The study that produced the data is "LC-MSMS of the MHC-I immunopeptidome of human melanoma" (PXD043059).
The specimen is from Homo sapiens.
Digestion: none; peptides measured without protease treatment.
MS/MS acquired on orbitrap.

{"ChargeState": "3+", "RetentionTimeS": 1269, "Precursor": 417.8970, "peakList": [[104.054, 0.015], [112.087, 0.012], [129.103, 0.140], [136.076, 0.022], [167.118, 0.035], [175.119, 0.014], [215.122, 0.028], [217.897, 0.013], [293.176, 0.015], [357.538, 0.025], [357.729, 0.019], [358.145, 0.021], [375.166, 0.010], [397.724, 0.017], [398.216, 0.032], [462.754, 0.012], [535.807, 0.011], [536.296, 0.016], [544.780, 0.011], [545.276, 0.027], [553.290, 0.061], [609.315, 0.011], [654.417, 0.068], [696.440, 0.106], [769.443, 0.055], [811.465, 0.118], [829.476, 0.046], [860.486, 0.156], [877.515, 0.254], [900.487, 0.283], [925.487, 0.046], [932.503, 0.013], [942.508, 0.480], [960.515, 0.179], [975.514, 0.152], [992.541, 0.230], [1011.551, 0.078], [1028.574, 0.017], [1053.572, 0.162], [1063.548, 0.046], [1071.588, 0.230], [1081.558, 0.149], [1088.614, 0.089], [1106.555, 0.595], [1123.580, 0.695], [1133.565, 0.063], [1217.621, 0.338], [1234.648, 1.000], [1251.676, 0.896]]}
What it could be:
1. KMDINRRRY, secure, 99%
Chemical formula: C52H90N20O14S; Theoretical neutral mass: 1250.6666 Da; Precursor error: +2.0 ppm; Matched intensity: 47%; Cleavages seen: 4 of 8; Source protein: dCTP pyrophosphatase 1 (DCTPP1, Q9H773); Species: Homo sapiens; Observed mass: 1250.669 Da
Fragment annotation: p = 1251.676 | y8 = 1123.580 | y8-17 = 1106.555 | y6 = 877.515 | y7 = 992.541 | b8-17 = 1053.572 | y6-17 = 860.486 | y7-17 = 975.514 | y8-18^2 = 553.290 | Imm-Y = 136.076 | b3-17 = 358.145 | Imm-M = 104.054 | y6^3 = 293.176 | Imm-R-17 = 112.087 | b8^2 = 535.807 | b3 = 375.166